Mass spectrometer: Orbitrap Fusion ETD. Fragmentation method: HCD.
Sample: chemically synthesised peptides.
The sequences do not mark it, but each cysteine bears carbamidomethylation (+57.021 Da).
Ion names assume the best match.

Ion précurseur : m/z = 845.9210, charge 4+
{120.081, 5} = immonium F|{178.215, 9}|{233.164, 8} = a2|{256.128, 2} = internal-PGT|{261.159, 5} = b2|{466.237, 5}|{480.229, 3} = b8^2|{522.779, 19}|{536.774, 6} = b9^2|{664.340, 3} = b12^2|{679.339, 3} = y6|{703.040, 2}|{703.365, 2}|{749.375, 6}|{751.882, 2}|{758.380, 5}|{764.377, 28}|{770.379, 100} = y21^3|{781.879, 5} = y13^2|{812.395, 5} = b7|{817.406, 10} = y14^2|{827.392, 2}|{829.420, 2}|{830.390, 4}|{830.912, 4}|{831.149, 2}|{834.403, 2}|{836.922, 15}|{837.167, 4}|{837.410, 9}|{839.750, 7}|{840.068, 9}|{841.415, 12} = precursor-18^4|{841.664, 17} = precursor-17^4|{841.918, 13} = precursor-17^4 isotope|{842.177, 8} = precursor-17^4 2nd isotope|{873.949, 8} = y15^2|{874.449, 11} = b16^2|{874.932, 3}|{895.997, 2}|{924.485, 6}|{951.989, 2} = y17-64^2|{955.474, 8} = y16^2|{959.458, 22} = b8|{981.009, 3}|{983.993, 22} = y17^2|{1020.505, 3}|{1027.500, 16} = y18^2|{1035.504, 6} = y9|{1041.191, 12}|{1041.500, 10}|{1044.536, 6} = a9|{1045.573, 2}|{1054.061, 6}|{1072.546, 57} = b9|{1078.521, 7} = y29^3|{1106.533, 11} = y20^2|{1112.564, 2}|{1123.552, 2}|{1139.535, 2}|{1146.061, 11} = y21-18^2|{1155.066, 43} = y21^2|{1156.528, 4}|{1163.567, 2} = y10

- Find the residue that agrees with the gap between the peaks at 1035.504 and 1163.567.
  The distance between the peaks is 128.063, which fits the residue mass of glutamine (Q), 128.059.

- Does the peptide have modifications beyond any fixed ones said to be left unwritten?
  Yes (oxidation on M26).

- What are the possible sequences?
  {"FLGELHDFIPGTSGYLAYHVQNEINM[+15.9949]SAIK": "99%"}

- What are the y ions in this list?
  y6, y9, y10, y13, y14, y15, y16, y17, y18, y20, y21 and y29.

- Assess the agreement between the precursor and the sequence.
  With a calculated m/z of 845.9210, the error comes to +0.1 ppm.